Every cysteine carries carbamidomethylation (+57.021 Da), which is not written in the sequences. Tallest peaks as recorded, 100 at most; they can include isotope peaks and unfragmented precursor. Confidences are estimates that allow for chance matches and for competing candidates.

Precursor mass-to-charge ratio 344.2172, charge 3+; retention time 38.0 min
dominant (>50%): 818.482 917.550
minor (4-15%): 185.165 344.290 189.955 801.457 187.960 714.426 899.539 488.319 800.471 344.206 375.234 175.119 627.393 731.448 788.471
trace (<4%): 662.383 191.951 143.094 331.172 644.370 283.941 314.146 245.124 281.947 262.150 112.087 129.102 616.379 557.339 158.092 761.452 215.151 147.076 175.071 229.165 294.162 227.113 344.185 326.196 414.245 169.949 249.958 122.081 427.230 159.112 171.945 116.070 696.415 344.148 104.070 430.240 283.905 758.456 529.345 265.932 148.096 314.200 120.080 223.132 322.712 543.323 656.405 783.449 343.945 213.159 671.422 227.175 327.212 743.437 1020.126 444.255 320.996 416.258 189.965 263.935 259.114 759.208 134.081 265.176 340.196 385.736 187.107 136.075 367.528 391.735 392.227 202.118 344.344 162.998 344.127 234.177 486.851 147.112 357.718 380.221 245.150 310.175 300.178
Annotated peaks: y1 (175.119), y2 (262.150), y3 (375.234), y4 (488.319), y5++ (322.712), y6 (731.448), y7 (818.482), y8 (917.550), b2 (213.159), b5 (543.323), b6 (656.405), y1-NH3 (158.092), y2-NH3 (245.124), y5-NH3 (627.393), y5-NH3++ (314.200), y6-NH3 (714.426), y6-NH3++ (357.718), y7-H2O (800.471), y7-NH3 (801.457), y8-H2O (899.539), a2 (185.165), int(SS-CO) (147.076), int(VS-CO) (159.112), int(SS) (175.071), int(VS) (187.107), int(IL) (227.175), int(SSR) (331.172), int(VSSR) (430.240), int(SSRI) (444.255), immonium R-NH3 (112.087)
Peptide matches: {"LVSSRILSR": "almost certain"}
PTMs: none
Monoisotopic mass: 1029.6295 Da
Mass error: +0.3 ppm
Intensity explained: 67%
Backbone bonds with an ion: 8 of 8
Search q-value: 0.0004
Protein match: Condensin complex subunit 3 (NCAPG, Q9BPX3)
Organism: Homo sapiens
Neutral mass: 1029.630 Da
Residues whose order the peaks leave open: none

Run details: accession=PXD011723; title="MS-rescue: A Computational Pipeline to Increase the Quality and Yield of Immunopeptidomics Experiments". This sample is of Homo sapiens origin. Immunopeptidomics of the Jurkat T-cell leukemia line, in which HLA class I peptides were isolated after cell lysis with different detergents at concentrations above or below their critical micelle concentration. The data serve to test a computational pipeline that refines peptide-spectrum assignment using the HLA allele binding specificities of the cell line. The sample: strain: Jurkat; material: cells; health: T-cell acute lymphoblastic leukemia; treatment: lysis with sodium deoxycholate; dose: 0.25% (w/v); extract: HLA class I immunoprecipitation (W6/32); fraction: pooled even fractions. The workflow contained no protease digestion step. Instrument = Orbitrap Fusion Lumos.